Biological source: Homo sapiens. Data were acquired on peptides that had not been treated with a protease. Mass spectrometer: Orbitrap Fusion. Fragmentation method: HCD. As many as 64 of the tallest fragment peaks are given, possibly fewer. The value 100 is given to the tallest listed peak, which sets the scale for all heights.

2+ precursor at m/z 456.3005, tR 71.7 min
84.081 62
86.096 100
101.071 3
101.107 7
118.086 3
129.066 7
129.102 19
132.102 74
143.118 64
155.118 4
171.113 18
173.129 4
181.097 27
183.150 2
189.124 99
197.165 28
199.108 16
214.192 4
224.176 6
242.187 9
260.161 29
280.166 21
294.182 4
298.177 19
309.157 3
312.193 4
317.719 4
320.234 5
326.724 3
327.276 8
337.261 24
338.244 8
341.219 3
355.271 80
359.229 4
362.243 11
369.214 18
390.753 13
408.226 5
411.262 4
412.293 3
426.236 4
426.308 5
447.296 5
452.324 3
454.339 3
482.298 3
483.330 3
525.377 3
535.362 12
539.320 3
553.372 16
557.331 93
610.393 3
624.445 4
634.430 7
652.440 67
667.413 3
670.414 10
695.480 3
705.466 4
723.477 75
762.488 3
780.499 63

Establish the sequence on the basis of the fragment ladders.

The precursor, m/z 456.3005 with charge state 2+, has neutral mass 910.586 Da.

y ions: C-terminus first, starting mass water plus a proton (19.018):
y1 132.102: +113.084 = L/I
y2 189.124: +57.022 = G
y3 260.161: +71.037 = A
y4 359.229: +99.068 = V
y6 557.331: +198.102 = a gap that fits P + T (order open)
y7 670.414: +113.083 = L/I
Going from the last y ion to the whole peptide (MH+): 241.18 = a gap that fits K + L/I (order open)

b series, reading in from the N-terminus, initial value a proton (1.007):
b2 242.187: +241.180 = a gap that fits K + L/I (order open)
b3 355.271: +113.084 = L/I
b4 452.324: +97.053 = P
b5 553.372: +101.048 = T
b6 652.440: +99.068 = V
b7 723.477: +71.037 = A
b8 780.499: +57.022 = G
Step from the final b ion to the whole peptide (MH+ - H2O): 113.08 = L/I

That gives [241.180]LPTVAGL; these steps do not settle the rest. I and L are not distinguished.

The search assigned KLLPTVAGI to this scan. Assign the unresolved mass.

The gap of 241.180 is KL, calculated 241.179.
The peptide's calculated mass is 910.585 Da.

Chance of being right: 0.99
Fragment ions:
ion	m/z
y1 +I	132.102
y2 +G	189.124
y3 +A	260.161
y4 +V	359.229
y6 +PT	557.331
y7 +L	670.414
b2 +KL	242.187
b3 +L	355.271
b4 +P	452.324
b5 +T	553.372
b6 +V	652.440
b6²⁺	326.724
b7 +A	723.477
b7²⁺	362.243
b8 +G	780.499
b8²⁺	390.753
y2-H2O	171.113
y4-H2O	341.219
y6-H2O	539.320
b2-H2O	224.176
b3-H2O	337.261
b3-NH3	338.244
b5-H2O	535.362
b6-H2O	634.430
b6-H2O²⁺	317.719
b7-H2O	705.466
b8-H2O	762.488
a1	101.107
a2	214.192
a3	327.276
a5	525.377
a6	624.445
a7	695.480
precursor-H2O²⁺	447.296
int. AG-CO	101.071
int. AG	129.066
int. PT-H2O	181.097
int. PT	199.108
int. PTV-H2O	280.166
int. LPT-H2O	294.182
int. PTV	298.177
int. LPT	312.193
int. PTVA	369.214
int. LPTV	411.262
int. PTVAG	426.236
Imm-K-NH3	84.081
Imm-L/I	86.096